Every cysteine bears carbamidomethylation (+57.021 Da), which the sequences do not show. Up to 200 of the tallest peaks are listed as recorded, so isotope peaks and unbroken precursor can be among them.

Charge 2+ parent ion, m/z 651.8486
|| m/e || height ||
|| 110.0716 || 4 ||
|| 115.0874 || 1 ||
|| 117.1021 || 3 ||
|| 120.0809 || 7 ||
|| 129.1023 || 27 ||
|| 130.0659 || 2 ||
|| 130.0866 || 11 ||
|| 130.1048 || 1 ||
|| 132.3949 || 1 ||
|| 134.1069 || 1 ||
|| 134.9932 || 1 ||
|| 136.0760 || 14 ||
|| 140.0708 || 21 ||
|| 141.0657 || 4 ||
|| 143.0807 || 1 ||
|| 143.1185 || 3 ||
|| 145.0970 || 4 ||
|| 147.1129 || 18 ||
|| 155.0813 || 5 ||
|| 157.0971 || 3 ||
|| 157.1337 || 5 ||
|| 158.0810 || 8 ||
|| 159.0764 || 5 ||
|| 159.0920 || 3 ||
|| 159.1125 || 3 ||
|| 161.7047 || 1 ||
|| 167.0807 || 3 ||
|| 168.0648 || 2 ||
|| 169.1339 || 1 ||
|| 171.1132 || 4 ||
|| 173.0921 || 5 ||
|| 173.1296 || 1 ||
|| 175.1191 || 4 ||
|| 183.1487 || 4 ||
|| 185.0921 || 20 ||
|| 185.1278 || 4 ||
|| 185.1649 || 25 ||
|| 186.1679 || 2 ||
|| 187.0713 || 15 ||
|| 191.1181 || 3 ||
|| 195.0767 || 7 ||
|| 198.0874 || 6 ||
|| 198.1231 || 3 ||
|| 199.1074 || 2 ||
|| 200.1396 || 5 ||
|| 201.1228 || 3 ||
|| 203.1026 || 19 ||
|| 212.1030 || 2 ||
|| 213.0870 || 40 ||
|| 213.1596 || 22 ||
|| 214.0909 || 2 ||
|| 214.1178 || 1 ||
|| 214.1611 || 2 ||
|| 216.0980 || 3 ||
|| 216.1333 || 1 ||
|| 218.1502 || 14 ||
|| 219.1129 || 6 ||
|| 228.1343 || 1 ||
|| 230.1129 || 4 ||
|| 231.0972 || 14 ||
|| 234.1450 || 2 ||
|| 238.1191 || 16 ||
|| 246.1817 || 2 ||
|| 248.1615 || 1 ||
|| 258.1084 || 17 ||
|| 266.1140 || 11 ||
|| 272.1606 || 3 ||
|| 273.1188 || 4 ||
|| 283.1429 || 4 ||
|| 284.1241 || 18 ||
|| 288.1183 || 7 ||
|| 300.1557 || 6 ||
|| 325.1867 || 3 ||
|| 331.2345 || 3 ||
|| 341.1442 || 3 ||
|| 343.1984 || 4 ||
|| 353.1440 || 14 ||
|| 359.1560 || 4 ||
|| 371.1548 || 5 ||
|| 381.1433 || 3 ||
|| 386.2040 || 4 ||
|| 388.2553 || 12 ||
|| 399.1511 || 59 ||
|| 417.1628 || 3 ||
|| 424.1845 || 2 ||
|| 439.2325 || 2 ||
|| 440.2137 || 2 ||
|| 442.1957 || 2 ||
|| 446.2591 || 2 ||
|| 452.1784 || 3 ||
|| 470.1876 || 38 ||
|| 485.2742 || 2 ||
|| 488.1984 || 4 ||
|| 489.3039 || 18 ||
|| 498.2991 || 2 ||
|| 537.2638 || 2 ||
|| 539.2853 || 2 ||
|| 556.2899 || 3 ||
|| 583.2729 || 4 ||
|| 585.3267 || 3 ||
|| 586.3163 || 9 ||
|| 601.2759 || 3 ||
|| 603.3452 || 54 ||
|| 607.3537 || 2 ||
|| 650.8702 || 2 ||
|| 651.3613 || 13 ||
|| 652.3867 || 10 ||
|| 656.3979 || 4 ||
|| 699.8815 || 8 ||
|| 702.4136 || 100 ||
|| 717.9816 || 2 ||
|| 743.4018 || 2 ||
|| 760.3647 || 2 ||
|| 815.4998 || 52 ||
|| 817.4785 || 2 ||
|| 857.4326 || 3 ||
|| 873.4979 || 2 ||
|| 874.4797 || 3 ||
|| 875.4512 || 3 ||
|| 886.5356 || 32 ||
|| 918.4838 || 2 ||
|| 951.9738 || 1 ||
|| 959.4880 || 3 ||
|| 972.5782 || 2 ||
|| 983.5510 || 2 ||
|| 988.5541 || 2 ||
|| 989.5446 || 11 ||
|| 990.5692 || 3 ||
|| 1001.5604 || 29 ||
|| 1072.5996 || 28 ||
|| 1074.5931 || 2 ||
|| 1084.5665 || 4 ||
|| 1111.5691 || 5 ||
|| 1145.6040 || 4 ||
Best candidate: ETADALVNTGLAK, 0.99
Theoretical neutral mass: 1301.6827 Da
Precursor mass error: -0.0 ppm
Share of listed intensity explained: 70%
Source protein: Alpha-galactosidase (LOC100831756, I1I514)
Species: Brachypodium distachyon
Precursor neutral mass: 1301.683 Da
Order taken from the database: E1-T2
Fragment annotation: [(147.1129, "y1"), (218.1502, "y2"), (331.2345, "y3"), (388.2553, "y4"), (489.3039, "y5"), (603.3452, "y6"), (702.4136, "y7"), (815.4998, "y8"), (886.5356, "y9"), (1001.5604, "y10"), (1072.5996, "y11"), (231.0972, "b2"), (417.1628, "b4"), (488.1984, "b5"), (129.1023, "y1-H2O"), (130.0866, "y1-NH3"), (200.1396, "y2-H2O"), (201.1228, "y2-NH3"), (586.3163, "y6-NH3"), (343.1984, "y7-NH3 2+"), (983.5510, "y10-H2O"), (213.0870, "b2-H2O"), (284.1241, "b3-H2O"), (399.1511, "b4-H2O"), (470.1876, "b5-H2O"), (583.2729, "b6-H2O"), (203.1026, "a2"), (141.0657, "internal TG-H2O"), (143.1185, "internal GL-CO"), (145.0970, "internal TA-CO"), (155.0813, "internal TA-H2O"), (157.1337, "internal AL-CO"), (159.0764, "internal TG"), (171.1132, "internal GL"), (173.0921, "internal TA"), (185.1278, "internal AL"), (185.1649, "internal LV-CO"), (187.0713, "internal AD"), (198.0874, "internal NT-H2O"), (213.1596, "internal LV"), (214.1178, "internal VN"), (216.0980, "internal NT"), (258.1084, "internal ADA"), (272.1606, "internal TGL"), (273.1188, "internal NTG"), (288.1183, "internal TAD"), (300.1557, "internal DAL"), (359.1560, "internal TADA"), (386.2040, "internal NTGL"), (130.1048, "y1-H2O isotope"), (186.1679, "internal LV-CO isotope"), (214.0909, "b2-H2O isotope"), (214.1611, "internal LV isotope")]

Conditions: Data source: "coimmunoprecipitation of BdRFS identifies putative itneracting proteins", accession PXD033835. Material from Brachypodium distachyon was analysed. Sample conditions: material: leaf; health: healthy; extract: co-immunoprecipitation eluate, in-gel trypsin digest. Proteins were digested with trypsin. The peptides were measured on Q Exactive HF. Peaks come from MaxQuant's processed lists, in which most multiply charged fragments are given as 1+.